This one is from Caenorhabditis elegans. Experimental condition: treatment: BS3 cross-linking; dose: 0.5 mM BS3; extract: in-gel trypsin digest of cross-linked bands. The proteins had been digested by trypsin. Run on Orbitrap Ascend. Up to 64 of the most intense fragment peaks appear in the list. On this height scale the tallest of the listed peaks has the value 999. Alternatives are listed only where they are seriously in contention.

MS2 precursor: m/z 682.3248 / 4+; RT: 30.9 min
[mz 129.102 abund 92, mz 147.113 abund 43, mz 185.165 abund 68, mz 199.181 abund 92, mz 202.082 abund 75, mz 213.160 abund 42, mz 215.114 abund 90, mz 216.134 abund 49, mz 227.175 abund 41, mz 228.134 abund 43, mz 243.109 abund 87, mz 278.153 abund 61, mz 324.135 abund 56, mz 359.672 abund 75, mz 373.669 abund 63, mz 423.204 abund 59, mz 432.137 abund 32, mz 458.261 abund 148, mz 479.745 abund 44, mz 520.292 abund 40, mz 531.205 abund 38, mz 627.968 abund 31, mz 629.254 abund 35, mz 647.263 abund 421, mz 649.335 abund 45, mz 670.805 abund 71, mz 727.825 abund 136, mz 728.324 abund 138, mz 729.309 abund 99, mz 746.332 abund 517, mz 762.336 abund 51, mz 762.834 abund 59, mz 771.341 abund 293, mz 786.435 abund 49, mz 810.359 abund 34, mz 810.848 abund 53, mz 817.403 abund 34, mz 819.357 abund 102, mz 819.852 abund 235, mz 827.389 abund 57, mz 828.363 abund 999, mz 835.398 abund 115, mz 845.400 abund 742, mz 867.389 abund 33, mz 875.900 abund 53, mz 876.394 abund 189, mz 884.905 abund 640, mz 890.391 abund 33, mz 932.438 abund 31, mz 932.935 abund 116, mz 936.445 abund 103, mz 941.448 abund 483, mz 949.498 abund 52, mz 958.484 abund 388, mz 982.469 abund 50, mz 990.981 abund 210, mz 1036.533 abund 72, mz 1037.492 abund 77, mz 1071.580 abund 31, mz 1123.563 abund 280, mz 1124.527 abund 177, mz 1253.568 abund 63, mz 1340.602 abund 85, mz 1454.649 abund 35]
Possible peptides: {"SKDSNDVVILNSNSESTTGEENKMK": "very high, 99%"}
Chemical formula: C109H184N32O47S
Precursor error: -0.4 ppm
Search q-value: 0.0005
Source protein: Condensin complex subunit capg-1 (capg-1, G5EFJ4)
Species: Caenorhabditis elegans
Neutral mass: 2725.270 Da
Order taken from the database: S1-K2, D3-D6, G19-E20, N22-K23
Peak labels: {"129.102": "y1-H2O", "147.113": "y1", "185.165": "internal VI-CO", "199.181": "internal IL-CO", "202.082": "internal SN", "213.160": "internal VI", "216.134": "b2", "227.175": "internal IL", "228.134": "internal LN", "278.153": "y2", "324.135": "b6²⁺", "373.669": "b7²⁺", "423.204": "b8²⁺", "432.137": "internal DSND", "479.745": "b9²⁺", "520.292": "y4", "627.968": "y17³⁺", "629.254": "b6-H2O", "647.263": "b6", "649.335": "y5", "670.805": "y12²⁺", "727.825": "y13²⁺", "728.324": "b7-H2O", "729.309": "b7-NH3", "746.332": "b7", "762.336": "y14-H2O²⁺", "762.834": "y14-NH3²⁺", "771.341": "y14²⁺", "817.403": "a8", "819.357": "y15-H2O²⁺", "819.852": "y15-NH3²⁺", "827.389": "b8-H2O", "828.363": "y15²⁺", "835.398": "y7", "845.400": "b8", "875.900": "y16-H2O²⁺", "876.394": "y16-NH3²⁺", "884.905": "y16²⁺", "932.438": "y17-H2O²⁺", "932.935": "y17-NH3²⁺", "936.445": "y8", "941.448": "y17²⁺", "958.484": "b9", "982.469": "y18-NH3²⁺", "990.981": "y18²⁺", "1037.492": "y9", "1124.527": "y10", "1253.568": "y11", "1340.602": "y12", "1454.649": "y13"}